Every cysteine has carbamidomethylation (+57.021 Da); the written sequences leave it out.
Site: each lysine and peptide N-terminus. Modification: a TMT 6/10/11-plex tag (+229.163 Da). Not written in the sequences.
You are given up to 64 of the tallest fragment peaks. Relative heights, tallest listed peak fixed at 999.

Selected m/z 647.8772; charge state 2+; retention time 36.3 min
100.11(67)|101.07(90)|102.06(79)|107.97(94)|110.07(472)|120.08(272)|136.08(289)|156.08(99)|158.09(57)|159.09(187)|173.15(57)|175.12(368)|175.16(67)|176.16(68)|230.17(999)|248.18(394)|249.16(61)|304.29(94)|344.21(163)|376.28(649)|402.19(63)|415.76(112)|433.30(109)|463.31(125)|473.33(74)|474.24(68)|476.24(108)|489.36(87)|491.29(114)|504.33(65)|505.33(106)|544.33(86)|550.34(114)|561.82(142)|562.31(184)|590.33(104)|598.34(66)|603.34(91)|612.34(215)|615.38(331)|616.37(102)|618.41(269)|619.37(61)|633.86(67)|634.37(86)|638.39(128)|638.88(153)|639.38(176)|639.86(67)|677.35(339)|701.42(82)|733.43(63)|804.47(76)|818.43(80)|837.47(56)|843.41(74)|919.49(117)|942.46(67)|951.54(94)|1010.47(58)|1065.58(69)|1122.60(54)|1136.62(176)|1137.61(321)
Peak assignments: 102.06 = imm E, 120.08 = imm F, 230.17 = intact tag, 344.21 = b1, 376.28 = y1, 491.29 = b2, 505.33 = y2, 618.41 = y3, 677.35 = b4, 733.43 = y4, 804.47 = y5, 919.49 = b6, 951.54 = y6
Match: NFADLEK (99%)
Modified residues: only the fixed ones; Elemental formula: C53[13C]8H97N11[15N]2O17; Explained intensity: 34%; Bond coverage: 6 of 6; From protein: Regulatory associated protein of MTOR, complex 1 (Rptor, D3ZDU2); Organism: Rattus norvegicus; Measured neutral mass: 1293.740 Da

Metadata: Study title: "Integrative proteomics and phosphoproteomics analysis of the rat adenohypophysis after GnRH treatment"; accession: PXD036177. This one is from Rattus norvegicus. Conditions of this sample: material: adenohypophysis; multiplexed conditions: negative control and GnRH (gonadorelin) treated. Proteolytic enzyme: trypsin. Instrument: Q Exactive HF, HCD.